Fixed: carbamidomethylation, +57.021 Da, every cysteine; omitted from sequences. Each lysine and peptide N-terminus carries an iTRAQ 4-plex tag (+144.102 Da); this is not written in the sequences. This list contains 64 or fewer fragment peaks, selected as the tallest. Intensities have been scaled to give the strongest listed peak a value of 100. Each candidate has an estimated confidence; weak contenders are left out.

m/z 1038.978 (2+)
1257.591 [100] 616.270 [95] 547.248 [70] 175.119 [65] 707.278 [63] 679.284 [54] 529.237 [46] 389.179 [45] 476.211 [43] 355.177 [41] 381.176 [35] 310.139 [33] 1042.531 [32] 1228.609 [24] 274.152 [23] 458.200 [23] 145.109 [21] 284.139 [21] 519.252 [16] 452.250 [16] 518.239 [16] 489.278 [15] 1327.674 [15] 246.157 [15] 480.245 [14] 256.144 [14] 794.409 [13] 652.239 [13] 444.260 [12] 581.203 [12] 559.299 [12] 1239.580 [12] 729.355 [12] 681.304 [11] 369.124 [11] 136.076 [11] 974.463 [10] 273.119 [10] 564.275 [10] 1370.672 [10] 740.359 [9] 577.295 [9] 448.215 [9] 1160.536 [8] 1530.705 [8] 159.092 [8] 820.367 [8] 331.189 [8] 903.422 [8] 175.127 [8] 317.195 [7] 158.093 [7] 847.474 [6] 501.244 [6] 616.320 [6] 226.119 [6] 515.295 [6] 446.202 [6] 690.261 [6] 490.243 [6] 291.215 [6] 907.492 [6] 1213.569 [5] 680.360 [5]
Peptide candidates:
1) EDSACIPWAYYSTVDR (prob. 99%)
Modifications: only the fixed ones; Elemental formula: C89[13C]3H133N22[15N]O30S; Calculated monoisotopic mass: 2075.9380 Da; Explained intensity: 64%; Bonds covered: 12 of 15; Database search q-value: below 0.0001
What each peak is:
y10	1257.591
b4	547.248
y1	175.119
b5	707.278
a5	679.284
b4-H2O	529.237
b2	389.179
b3	476.211
internal-PWA	355.177
b1	274.152
b3-H2O	458.200
tag ion	145.109
internal-PW	284.139
a4	519.252
internal-PWAY	518.239
a1	246.157
internal-PW-CO	256.144
y10-H2O	1239.580
internal-PWAYY	681.304
imm. Y	136.076
y8	974.463
y2-NH3	273.119
y11	1370.672
y6	740.359
y5	577.295
a3	448.215
y9	1160.536
y12	1530.705
imm. W	159.092
b6	820.367
y7	903.422
y1-NH3	158.093

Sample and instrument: Taxonomy: Mus musculus. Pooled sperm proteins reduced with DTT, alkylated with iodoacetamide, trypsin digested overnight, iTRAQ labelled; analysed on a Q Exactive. The sample: material: sperm; itraq mix: Cmtm4 knockout and wild type. The protease used was trypsin. MS/MS acquired on Q Exactive.